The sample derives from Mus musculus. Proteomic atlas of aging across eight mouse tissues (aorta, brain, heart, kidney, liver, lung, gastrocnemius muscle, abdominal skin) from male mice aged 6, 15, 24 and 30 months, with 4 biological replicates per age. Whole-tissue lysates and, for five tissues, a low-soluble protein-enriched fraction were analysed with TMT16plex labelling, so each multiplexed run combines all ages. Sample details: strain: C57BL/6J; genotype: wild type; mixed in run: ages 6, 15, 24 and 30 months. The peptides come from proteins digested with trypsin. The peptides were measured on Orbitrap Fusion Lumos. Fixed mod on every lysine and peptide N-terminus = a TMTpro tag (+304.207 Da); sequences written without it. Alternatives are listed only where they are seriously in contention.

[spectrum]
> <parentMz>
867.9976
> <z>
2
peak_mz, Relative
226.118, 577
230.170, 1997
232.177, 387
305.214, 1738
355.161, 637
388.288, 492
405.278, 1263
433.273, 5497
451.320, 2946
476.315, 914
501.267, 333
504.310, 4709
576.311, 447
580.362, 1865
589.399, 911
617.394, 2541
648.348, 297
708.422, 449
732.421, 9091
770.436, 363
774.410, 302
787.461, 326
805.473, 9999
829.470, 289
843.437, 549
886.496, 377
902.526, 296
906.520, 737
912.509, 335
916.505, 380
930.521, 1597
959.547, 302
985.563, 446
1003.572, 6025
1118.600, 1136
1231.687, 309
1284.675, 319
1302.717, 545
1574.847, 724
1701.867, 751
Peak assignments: y1 +K 451.320; y2 +E 580.362; y3 +Q 708.422; y4 +P 805.473; y5 +T 906.520; y6 +P 1003.572; y7 +D 1118.600; y8 +I 1231.687; y9 +A 1302.717; b1 +Q 433.273; b2 +A 504.310; b3 +I 617.394; b4 +D 732.421; b5 +P 829.470; b6 +T 930.521; b9 +PQE 1284.675; y4-H2O 787.461; y6-H2O 985.563; b6-H2O 912.509; a1 405.278; a2 476.315; a3 589.399; a6 902.526; PQ internal 226.118; PQE internal 355.161; whole tag 305.214
Possible sequences:
  QAIDPTPQEK, 99%
Mods: only the fixed ones; Mass error: -0.1 ppm; Matched intensity: 88%; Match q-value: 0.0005; Observed mass: 1733.981 Da; Cleavage: one end was not made by the enzyme